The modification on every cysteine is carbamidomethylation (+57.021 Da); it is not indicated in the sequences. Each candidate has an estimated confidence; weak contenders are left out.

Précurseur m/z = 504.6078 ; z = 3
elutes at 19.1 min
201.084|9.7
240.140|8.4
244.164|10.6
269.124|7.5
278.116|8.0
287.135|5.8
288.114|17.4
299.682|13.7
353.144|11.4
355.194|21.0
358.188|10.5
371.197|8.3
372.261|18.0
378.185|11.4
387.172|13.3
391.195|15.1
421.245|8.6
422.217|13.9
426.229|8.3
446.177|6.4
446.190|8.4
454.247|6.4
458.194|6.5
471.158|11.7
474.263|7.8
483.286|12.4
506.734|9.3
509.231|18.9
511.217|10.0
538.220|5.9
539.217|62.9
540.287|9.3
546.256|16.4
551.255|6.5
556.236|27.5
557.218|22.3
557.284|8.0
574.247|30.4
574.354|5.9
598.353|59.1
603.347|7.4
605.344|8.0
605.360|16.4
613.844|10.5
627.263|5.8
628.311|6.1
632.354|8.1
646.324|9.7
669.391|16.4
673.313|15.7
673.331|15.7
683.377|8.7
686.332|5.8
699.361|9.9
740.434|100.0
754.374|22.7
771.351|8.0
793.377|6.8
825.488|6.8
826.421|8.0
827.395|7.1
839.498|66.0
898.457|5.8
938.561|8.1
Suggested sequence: QSAESAVVAAPEKPK (confidence 0.99)
PTMs: none | Theoretical neutral mass: 1510.7991 Da | Bonds covered: 8 of 14 | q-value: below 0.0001 | Precursor neutral mass: 1510.802 Da | Order not shown by the fragments: Q1-A3, E4-A6, P11-E12, P14-K15
Peak annotations: 244.164: y2, 269.124: b3-H2O, 287.135: b3, 299.682: y5++, 355.194: internal PEK, 372.261: y3, 483.286: y4-H2O, 556.236: b6-H2O, 557.218: b6-NH3, 574.247: b6, 598.353: y5, 669.391: y6, 673.313: b7, 683.377: y14-H2O++, 740.434: y7, 754.374: b8-H2O, 839.498: y8, 938.561: y9

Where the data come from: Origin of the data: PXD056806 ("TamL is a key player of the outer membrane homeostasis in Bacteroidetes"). The origin of the sample is Flavobacterium johnsoniae. Recorded for this sample: medium: CYE medium. enzyme=trypsin. The peptides were measured on timsTOF Pro.